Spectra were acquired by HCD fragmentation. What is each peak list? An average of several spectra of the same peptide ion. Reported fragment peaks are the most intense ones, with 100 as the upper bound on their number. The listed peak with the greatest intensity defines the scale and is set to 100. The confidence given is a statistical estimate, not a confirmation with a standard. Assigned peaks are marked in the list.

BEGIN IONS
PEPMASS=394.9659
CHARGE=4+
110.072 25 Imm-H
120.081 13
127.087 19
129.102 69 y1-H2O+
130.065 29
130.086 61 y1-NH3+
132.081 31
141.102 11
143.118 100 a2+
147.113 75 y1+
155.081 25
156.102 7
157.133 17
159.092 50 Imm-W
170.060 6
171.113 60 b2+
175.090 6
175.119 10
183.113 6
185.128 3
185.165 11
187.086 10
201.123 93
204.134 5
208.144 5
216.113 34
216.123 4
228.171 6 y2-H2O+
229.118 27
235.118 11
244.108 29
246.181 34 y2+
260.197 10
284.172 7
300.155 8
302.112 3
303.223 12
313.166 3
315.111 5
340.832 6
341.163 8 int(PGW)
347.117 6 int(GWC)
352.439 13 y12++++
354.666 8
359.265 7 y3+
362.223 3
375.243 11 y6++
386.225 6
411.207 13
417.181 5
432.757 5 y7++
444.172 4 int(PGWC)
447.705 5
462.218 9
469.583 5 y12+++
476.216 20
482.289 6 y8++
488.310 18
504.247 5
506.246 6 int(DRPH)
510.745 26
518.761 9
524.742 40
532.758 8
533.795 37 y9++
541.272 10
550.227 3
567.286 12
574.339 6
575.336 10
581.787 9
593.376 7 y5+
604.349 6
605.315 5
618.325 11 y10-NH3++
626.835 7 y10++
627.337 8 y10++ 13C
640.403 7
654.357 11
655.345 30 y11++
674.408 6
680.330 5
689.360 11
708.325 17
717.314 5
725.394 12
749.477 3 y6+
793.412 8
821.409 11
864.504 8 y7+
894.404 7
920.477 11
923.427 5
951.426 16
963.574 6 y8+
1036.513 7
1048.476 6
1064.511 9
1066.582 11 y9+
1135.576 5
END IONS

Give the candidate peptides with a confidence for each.
VAPGWCVDRPHLVK
Assignment confidence: 99%